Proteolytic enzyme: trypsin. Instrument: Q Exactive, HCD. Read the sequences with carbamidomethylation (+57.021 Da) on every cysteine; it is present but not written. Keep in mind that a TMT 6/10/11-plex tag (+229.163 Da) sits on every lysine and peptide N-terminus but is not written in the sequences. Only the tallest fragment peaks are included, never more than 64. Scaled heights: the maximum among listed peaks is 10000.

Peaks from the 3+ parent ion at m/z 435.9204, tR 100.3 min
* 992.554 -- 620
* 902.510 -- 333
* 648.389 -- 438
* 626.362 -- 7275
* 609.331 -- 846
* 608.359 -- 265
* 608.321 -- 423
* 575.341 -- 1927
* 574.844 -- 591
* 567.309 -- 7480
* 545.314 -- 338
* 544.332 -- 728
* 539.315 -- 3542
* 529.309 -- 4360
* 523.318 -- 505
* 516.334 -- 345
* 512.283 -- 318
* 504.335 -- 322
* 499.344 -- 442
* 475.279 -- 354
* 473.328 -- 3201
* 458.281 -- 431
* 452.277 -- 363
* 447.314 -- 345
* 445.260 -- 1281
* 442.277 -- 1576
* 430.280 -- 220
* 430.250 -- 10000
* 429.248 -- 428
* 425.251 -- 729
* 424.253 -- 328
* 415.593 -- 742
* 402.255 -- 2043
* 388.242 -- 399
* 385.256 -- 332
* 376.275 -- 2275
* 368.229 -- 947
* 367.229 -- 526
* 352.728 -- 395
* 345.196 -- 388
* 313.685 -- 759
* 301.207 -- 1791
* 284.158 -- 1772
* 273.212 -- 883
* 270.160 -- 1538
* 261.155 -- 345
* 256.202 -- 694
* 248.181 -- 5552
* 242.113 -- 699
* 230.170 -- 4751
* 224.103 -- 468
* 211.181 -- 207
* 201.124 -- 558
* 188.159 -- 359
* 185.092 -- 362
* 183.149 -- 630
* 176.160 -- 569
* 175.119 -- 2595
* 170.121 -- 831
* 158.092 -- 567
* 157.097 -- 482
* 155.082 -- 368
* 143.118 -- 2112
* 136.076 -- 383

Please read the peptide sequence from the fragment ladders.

The neutral mass calculated from the precursor m/z 435.9204 and charge 3+ is 1304.739 Da.

Start at 19.018 (water plus a proton) and follow the y series from the C-terminus:
y1 175.119: +156.101 = R
y3 385.256: +210.137 = a gap consistent with L/I + P
y4 442.277: +57.021 = G
y5 529.309: +87.032 = S
y6 626.362: +97.053 = P
What is left from the last y ion to MH+: 679.38 = residues left unassigned

b ladder, read from the N-terminal end, beginning with a proton (1.007):
b1 301.207: +300.200 = A with the terminal +229.16
b2 430.250: +129.043 = E
b3 567.309: +137.059 = H

Given the precursor mass, the b ion at 567.309 and the y ion at 626.362 break bonds that are 113.08 apart: L/I

Partial sequence: AEHLPSG<210.137>R. I and L are not distinguished.

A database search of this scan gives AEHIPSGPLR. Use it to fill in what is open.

The gap of 210.137 is PL, calculated 210.137.
Total: 1304.740 Da calculated, 1304.739 Da from the precursor.

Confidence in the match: 0.99
Annotation:
430.250,b2
567.309,b3
626.362,y6
230.170,intact tag
529.309,y5
539.315,a3
175.119,y1
402.255,a2
301.207,b1
284.158,b3²⁺
442.277,y4
368.229,y3-NH3
273.212,a1
609.331,y6-NH3
313.685,y6²⁺
425.251,y4-NH3
242.113,internal PSG
158.092,y1-NH3
157.097,internal PS-CO
224.103,internal PSG-H2O
155.082,internal GP
185.092,internal PS
385.256,y3
512.283,y5-NH3